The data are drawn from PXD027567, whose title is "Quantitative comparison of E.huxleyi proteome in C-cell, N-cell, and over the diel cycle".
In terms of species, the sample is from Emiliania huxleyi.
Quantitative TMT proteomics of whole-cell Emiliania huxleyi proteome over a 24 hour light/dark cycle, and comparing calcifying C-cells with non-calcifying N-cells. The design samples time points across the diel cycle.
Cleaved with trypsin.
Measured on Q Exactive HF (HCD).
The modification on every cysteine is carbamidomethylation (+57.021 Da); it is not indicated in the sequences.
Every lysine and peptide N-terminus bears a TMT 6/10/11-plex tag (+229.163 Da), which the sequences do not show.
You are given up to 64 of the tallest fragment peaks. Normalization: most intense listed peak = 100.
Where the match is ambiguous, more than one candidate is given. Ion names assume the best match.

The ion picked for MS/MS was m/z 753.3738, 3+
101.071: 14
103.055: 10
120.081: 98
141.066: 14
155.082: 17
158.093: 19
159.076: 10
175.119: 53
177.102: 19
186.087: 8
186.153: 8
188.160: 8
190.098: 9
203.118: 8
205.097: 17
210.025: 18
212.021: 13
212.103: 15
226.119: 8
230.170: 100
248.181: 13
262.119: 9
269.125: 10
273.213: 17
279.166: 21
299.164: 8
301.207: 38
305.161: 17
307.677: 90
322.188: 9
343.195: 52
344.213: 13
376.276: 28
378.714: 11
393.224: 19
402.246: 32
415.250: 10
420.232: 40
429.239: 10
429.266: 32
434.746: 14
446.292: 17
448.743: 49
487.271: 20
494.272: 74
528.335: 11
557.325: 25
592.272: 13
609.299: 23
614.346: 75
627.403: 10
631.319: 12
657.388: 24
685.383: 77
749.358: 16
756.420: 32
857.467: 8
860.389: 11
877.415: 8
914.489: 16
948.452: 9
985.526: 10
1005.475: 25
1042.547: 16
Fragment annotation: 175.119 (y_1 +R); 322.188 (y_2 +F); 393.224 (y_3 +A); 494.272 (y_4 +T); 609.299 (y_5 +D); 301.207 (b_1 +A); 429.266 (b_2 +Q); 557.325 (b_3 +Q); 614.346 (b_4 +G); 685.383 (b_5 +A); 756.420 (b_6 +A); 857.467 (b_7 +T); 914.489 (b_8 +G); 985.526 (b_9 +A); 1042.547 (b_10 +G); 158.093 (y_1-NH3); 305.161 (y_2-NH3); 592.272 (y_5-NH3); 749.358 (y_7-CH4SO); 877.415 (y_8-CH4SO); 948.452 (y_9-CH4SO); 1005.475 (y_10-CH4SO); 273.213 (a_1); 657.388 (a_5); 141.066 (int(TG-H2O)); 159.076 (int(TG)); 177.102 (int(GF-CO)); 186.087 (int(QG)); 205.097 (int(GF)); 262.119 (int(GFG)); 101.071 (Imm-Q); 120.081 (Imm-F); 230.170 (whole tag)
Proposed sequence: AQQGAATGAGFGAQGM[+15.9949]DTAFR 0.90
Chemical formula: C92[13C]4H149N28[15N]O32S
Intensity explained: 61%
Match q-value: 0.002
Peptide ends: one end was not made by the enzyme